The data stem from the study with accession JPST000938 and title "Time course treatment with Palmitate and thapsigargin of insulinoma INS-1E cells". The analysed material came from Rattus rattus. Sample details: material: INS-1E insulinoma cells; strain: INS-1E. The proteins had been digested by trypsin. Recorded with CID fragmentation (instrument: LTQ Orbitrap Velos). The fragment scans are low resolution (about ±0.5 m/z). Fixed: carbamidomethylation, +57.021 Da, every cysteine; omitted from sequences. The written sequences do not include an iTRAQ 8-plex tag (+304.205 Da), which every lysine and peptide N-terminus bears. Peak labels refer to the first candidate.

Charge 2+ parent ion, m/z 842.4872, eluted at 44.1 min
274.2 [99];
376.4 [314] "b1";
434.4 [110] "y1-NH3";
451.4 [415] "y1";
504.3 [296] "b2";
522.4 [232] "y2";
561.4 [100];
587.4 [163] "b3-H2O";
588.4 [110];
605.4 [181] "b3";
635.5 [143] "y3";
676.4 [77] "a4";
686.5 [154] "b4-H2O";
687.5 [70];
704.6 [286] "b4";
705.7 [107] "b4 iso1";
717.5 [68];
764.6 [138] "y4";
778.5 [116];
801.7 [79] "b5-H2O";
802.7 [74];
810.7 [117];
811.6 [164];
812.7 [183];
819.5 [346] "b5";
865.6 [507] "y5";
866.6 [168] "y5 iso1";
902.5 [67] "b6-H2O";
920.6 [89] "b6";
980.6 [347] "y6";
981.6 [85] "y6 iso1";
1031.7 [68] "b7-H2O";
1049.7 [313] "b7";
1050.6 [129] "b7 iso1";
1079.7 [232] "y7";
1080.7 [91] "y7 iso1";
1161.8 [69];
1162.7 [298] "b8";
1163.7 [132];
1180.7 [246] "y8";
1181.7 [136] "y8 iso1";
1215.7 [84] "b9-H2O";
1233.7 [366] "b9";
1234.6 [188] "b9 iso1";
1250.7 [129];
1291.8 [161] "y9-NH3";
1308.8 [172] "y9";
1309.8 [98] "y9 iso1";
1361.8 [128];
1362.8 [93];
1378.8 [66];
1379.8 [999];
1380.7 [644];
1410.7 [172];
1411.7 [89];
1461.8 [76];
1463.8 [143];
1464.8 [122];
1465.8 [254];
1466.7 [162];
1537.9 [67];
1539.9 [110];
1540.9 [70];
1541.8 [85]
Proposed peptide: AQTVDTEIAK (prob. 0.99)
Calculated mass: 1682.9664 Da
Precursor mass error: -3.9 ppm
Share of listed intensity explained: 59%
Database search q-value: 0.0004
Source protein: Serine/threonine-protein phosphatase 4 regulatory subunit 1 (Ppp4r1, Q8VI02)
Position in protein: 635-644
Order taken from the database: none